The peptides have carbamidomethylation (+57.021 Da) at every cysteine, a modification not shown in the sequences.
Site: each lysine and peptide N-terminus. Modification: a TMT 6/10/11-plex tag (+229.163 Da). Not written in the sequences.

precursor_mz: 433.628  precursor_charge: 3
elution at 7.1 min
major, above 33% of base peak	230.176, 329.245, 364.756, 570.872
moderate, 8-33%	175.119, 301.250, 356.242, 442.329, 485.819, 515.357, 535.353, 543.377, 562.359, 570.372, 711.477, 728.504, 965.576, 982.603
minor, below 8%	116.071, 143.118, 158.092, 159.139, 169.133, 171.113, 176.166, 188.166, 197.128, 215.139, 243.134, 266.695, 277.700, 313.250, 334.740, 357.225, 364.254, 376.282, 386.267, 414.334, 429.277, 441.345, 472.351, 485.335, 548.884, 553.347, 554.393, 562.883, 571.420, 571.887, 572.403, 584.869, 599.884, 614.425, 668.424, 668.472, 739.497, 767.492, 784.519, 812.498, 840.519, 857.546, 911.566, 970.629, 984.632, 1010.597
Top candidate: VIEPVKR (confidence 99%)
Chemical formula: C54[13C]8H109N13[15N]2O14 | Calculated mass: 1297.8488 Da | Matched intensity: 48% | Protein: Tryptophanase (tnaA, Q8XB34) | Protein's organism: Escherichia coli | Order taken from the database: none
Interpreted peaks: y1+ +R (175.119) | y2++ +K (266.695) | y4+ +PV (728.504) | y4++ (364.756) | y5+ +E (857.546) | y5++ (429.277) | y6+ +I (970.629) | y6++ (485.819) | b1+ +V (329.245) | b2+ +I (442.329) | b4+ +EP (668.424) | b5+ +V (767.492) | b6++ +K (562.883) | y1-NH3+ (158.092) | y2-NH3+ (515.357) | y3-NH3+ (614.425) | y4-NH3+ (711.477) | y4-NH3++ (356.242) | y5-NH3+ (840.519) | a1+ (301.250) | a2+ (414.334) | a3+ (543.377) | a5+ (739.497) | PV-CO internal (169.133) | PV internal (197.128) | IE-CO internal (215.139) | IE internal (243.134) | PVK internal (554.393)

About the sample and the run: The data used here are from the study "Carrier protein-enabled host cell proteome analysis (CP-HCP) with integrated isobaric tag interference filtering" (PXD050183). The sample was sourced from Escherichia coli. Conditions of this sample: strain: DH5-alpha; material: cell lysate digest; medium: LB broth. Digest: trypsin. Fragmentation: HCD; instrument: Orbitrap Fusion.